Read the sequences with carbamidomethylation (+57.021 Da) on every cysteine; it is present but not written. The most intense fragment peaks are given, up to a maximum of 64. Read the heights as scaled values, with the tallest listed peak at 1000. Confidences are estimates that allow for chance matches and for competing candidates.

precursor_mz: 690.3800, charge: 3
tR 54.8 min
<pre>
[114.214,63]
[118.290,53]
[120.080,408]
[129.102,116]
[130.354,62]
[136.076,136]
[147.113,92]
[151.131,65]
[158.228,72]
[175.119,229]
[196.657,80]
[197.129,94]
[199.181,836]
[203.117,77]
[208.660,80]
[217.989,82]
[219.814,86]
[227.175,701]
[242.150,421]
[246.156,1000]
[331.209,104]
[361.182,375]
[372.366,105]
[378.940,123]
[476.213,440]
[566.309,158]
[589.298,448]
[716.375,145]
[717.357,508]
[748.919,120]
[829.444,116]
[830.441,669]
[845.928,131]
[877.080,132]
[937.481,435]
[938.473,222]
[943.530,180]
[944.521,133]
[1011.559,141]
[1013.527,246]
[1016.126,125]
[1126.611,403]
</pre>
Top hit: ILTATVDNANILLQIDN(deam)AR
Probability: 99%
Chemical formula: C89H153N25O31
Share of listed intensity explained: 63%
Bond coverage: 10 of 18
Protein: Keratin, type I cytoskeletal 17 (KRT17, Q04695)
Taxon: Homo sapiens
Neutral mass: 2068.118 Da
Peak labels:
ion	m/z
y1	175.119
y2	246.156
y3	361.182
y4	476.213
y5	589.298
y6	717.357
y7	830.441
y8	943.530
b2	227.175
b10	1013.527
b11	1126.611
a2	199.181
int LQ	242.150

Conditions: The analysed material came from Homo sapiens. enzyme=trypsin. MS/MS fragmentation: HCD.